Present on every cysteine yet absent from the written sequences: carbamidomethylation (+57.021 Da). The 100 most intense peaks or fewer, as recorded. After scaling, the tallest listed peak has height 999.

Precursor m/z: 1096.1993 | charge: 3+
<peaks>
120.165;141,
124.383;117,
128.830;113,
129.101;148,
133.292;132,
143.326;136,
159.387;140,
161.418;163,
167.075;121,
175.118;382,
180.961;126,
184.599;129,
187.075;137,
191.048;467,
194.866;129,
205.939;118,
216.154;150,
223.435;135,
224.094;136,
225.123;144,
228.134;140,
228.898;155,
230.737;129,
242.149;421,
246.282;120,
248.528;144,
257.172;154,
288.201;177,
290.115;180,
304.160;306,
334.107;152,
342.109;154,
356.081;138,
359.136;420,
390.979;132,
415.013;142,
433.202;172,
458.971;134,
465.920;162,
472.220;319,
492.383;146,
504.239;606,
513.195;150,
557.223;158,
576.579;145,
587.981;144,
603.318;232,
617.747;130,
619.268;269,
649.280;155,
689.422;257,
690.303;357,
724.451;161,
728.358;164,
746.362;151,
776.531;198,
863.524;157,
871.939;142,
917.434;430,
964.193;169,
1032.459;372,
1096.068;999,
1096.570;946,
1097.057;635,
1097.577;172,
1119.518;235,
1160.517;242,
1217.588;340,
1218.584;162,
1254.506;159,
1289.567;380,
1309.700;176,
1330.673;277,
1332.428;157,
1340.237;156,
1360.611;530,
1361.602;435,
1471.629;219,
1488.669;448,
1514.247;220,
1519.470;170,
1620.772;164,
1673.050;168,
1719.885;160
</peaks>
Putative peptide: [Carbamyl]-M[Oxidation]VSLLQEKNDLQLQVQAEQDNLADAEER 99%
PTMs: carbamylation on the N-terminus and oxidation on M1; Explained intensity: 40%; Cleavages seen: 17 of 27; From protein: Myosin-7 (MYH7, P12883); Taxon: Homo sapiens
Fragment ions: y1 (175.118), b1 (191.048), int QV (228.134), int LQ (242.149), b2 (290.115), y2 (304.160), b3-H2O (359.136), y3 (433.202), b4-H2O (472.220), y4 (504.239), b5 (603.318), y5 (619.268), y6 (690.303), y8 (917.434), y9 (1032.459), y10 (1160.517), b10 (1217.588), b10 13C (1218.584), y11 (1289.567), b11 (1330.673), y12 (1360.611), y13-NH3 (1471.629), y13 (1488.669)

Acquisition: Sample species: Homo sapiens. Sample details: clinical group: histologically normal; time: fetal; material: heart; extract: basic reversed-phase peptide fractionation; method: basic reversed-phase fractionation, LTQ Orbitrap Elite; fraction: 03. Proteolysis: trypsin. Fragmentation = HCD.